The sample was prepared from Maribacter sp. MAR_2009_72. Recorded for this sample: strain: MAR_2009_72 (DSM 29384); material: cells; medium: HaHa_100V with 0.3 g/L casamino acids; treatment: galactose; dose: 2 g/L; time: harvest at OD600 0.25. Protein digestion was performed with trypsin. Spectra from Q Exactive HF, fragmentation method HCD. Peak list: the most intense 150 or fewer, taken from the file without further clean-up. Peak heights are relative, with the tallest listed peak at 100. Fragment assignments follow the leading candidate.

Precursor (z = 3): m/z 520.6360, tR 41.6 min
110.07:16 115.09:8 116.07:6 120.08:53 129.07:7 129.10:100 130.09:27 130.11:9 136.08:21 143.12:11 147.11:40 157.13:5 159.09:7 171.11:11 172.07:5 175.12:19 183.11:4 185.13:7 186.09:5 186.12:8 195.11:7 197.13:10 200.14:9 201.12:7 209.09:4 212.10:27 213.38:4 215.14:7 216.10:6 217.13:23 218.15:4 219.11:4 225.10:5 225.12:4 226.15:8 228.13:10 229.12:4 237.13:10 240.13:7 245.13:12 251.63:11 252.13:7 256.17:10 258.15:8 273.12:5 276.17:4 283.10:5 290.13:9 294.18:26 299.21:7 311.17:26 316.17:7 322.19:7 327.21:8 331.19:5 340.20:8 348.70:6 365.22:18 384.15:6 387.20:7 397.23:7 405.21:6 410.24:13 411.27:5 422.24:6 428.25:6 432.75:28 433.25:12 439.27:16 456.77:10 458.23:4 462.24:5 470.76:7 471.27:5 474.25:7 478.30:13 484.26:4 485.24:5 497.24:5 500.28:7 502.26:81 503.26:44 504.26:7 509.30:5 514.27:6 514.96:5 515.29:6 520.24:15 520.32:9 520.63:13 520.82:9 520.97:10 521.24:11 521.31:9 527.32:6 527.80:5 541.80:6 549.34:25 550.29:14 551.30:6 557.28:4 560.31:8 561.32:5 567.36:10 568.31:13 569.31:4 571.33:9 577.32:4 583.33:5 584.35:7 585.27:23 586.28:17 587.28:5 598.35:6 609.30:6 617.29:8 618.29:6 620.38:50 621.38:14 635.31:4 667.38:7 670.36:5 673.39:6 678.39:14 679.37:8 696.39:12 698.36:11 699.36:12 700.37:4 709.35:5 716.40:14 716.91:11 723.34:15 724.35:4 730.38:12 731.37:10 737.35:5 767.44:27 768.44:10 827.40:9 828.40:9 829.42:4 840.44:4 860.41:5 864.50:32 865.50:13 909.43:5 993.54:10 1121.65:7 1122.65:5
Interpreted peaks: 120.08 [immonium F], 129.10 [y1-18], 130.09 [y1-17], 130.11 [y1-18 M+1], 147.11 [y1], 183.11 [y3^2], 226.15 [b2], 256.17 [internal AAL], 276.17 [y2-18], 294.18 [y2], 311.17 [internal PNV], 316.17 [internal PFA], 322.19 [b3-18], 340.20 [b3], 348.70 [b6^2], 365.22 [y3], 387.20 [internal PFAA], 397.23 [b7^2], 411.27 [a4], 422.24 [b4-17], 432.75 [y8^2], 433.25 [y8^2 M+1], 439.27 [b4], 462.24 [b8-17^2], 470.76 [b8^2], 471.27 [b8^2 M+1], 478.30 [y4], 500.28 [internal PFAAL], 514.96 [p-17^3], 515.29 [p-17^3 M+1], 520.63 [p^3], 520.97 [p^3 M+1], 541.80 [b10^2], 549.34 [y5], 567.36 [b5], 568.31 [internal PNVKE], 571.33 [internal PFAALA], 598.35 [b11^2], 620.38 [y6], 621.38 [y6 M+1], 678.39 [b6-18], 679.37 [b6-17], 696.39 [b6], 716.40 [y13^2], 716.91 [y13^2 M+1], 767.44 [y7], 768.44 [y7 M+1], 864.50 [y8], 865.50 [y8 M+1], 993.54 [y9], 1121.65 [y10], 1122.65 [y10 M+1]
Proposed peptides:
#1 KPNVKEPFAALAFK	99%
Formula: C75H118N18O18 | Calculated monoisotopic mass: 1558.8871 Da | Cleavages seen: 13 of 13 | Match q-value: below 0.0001 | Order not shown by the fragments: none